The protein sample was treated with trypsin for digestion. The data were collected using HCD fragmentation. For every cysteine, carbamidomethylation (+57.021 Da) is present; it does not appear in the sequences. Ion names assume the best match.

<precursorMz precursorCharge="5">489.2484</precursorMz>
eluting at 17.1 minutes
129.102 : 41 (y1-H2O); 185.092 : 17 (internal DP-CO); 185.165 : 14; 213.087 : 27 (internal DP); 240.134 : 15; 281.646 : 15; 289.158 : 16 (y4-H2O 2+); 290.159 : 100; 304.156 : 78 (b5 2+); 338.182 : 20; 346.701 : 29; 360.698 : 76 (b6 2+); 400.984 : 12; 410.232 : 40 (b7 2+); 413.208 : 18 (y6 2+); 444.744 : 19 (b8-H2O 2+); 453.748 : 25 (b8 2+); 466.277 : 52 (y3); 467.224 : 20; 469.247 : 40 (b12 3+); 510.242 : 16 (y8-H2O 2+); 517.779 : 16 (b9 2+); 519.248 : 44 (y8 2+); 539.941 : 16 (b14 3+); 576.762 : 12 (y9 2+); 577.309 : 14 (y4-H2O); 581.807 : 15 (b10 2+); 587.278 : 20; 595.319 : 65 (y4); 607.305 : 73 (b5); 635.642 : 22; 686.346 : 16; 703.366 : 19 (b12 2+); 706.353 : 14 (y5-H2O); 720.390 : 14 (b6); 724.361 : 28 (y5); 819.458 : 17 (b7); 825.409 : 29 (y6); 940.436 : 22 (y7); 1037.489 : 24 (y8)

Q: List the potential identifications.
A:
1. ARNQHLVSQQKDPDTEEYRK (very high)

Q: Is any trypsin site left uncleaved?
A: n = 3; after R2, K11 and R19.

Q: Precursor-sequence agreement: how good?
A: Error in ppm: +0.4 (calculated m/z 489.2482).

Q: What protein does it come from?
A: Nucleoprotein TPR (TPR, P12270), residues 1337 to 1356.